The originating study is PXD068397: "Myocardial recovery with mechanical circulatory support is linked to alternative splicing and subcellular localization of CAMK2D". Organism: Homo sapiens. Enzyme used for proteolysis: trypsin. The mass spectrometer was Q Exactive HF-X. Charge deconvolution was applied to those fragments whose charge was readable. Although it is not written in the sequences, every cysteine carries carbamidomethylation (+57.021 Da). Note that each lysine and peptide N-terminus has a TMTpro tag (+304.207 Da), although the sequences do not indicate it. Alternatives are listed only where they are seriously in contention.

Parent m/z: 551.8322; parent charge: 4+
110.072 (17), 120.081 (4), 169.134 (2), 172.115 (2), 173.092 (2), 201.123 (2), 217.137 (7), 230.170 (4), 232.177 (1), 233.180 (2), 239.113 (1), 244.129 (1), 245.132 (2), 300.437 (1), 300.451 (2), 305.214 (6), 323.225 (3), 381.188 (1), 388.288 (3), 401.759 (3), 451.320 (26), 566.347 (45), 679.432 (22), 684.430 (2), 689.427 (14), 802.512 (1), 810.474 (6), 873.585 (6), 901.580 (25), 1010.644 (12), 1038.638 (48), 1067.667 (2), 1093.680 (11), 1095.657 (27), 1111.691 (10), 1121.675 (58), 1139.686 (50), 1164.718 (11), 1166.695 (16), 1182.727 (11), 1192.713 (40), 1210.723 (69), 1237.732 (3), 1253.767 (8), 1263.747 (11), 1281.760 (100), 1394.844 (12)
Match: RLDLVHTAALMLDK 0.99
Mods: only the fixed ones
Calculated monoisotopic mass: 2203.3008 Da
Matched intensity: 86%
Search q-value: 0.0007
Protein: U5 small nuclear ribonucleoprotein 200 kDa helicase (SNRNP200, O75643)
Residues: 953-966
Neutral mass: 2203.300 Da
Identified fragments: b9 = 1281.760, b8 = 1210.723, b7-18 = 1121.675, b7 = 1139.686, b6 = 1038.638, y2 = 566.347, b8-18 = 1192.713, y1 = 451.320, b5 = 901.580, y3 = 679.432, Imm-H = 110.072, b3 = 689.427, b10 = 1394.844, a6 = 1010.644, b9-18 = 1263.747, a8 = 1182.727, a7 = 1111.691, a9 = 1253.767, LM-28 internal = 217.137, cleaved tag = 305.214, a5 = 873.585, y4 = 810.474, b4^2 = 401.759, LM internal = 245.132, TA internal = 173.092, b4 = 802.512, HT internal = 239.113, HTAA internal = 381.188, TAA internal = 244.129